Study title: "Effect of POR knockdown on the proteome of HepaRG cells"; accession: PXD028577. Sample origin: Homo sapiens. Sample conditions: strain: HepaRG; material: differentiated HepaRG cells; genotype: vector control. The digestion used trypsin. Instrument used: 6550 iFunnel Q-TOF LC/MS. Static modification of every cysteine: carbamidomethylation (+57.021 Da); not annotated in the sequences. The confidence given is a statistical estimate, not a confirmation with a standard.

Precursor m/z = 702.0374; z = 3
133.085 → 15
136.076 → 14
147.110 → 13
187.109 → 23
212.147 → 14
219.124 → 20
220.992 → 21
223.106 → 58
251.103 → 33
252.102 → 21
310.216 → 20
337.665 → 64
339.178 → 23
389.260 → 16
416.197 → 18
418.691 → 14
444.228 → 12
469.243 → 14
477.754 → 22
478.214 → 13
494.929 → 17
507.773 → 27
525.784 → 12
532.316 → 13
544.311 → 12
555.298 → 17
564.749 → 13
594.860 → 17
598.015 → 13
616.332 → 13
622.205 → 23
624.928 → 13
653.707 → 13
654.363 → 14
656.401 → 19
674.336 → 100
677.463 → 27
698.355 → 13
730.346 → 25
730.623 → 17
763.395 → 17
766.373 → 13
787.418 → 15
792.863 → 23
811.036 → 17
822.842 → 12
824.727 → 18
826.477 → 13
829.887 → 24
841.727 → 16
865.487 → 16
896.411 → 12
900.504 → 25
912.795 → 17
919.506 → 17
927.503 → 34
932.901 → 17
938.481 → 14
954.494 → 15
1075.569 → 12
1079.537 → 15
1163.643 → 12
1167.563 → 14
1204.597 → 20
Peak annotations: 674.336 -> y6; 337.665 -> y6 2+; 223.106 -> a2; 927.503 -> y16 2+; 251.103 -> b2; 900.504 -> y8; 1204.597 -> b10; 787.418 -> y7; 654.363 -> int(PLVCIA); 136.076 -> Y immonium; 444.228 -> int(VCIA); 1075.569 -> b9
Proposed peptide: SYPLVCIAK(+43.01)ELIPEATEK, 35%; else another sequence or form, 65%
Observed mass: 2103.090 Da